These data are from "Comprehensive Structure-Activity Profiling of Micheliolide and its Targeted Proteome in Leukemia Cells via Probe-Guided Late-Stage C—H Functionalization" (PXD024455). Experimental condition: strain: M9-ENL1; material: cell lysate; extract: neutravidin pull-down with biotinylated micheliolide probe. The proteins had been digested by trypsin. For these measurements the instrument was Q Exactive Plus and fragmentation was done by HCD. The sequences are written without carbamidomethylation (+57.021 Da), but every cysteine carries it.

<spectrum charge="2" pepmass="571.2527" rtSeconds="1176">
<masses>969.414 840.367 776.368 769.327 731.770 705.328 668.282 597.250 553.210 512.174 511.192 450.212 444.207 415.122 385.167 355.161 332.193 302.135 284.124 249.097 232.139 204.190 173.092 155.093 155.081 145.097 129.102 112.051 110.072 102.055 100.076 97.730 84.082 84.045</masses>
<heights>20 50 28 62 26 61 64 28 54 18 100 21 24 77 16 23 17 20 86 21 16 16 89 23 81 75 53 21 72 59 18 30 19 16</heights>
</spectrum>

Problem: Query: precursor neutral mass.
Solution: It is 1140.491 Da, since (m/z − 1.00728) × 2 gives that value.

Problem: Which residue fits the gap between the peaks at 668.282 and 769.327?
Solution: A difference of 101.045 is observed; it matches threonine (T), residue mass 101.048.

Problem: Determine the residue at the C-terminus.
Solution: R, that is, arginine.

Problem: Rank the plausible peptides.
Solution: {"ATEATAM(ox)AM(ox)GR": "99%"}

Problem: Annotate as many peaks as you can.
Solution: y2 at 232.139; y4 at 450.212; y5 at 597.250; y6 at 668.282; y7 at 769.327; y7^2 at 385.167; y8 at 840.367; y9 at 969.414; b2 at 173.092; b3 at 302.135; y7-64 at 705.328; y8-64 at 776.368; b2-18 at 155.081; b3-18 at 284.124; b4-18 at 355.161; a2 at 145.097; imm E-18 at 84.045; imm E at 102.055

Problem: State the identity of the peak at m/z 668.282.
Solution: m/z 668.282, ion y6, the last 6 residues (AMAMGR), charge 1+.

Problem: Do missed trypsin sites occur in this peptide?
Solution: None were missed.

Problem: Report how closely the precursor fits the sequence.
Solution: Theory gives m/z 571.2524; the error is then +0.4 ppm.

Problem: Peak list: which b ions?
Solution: b2 and b3.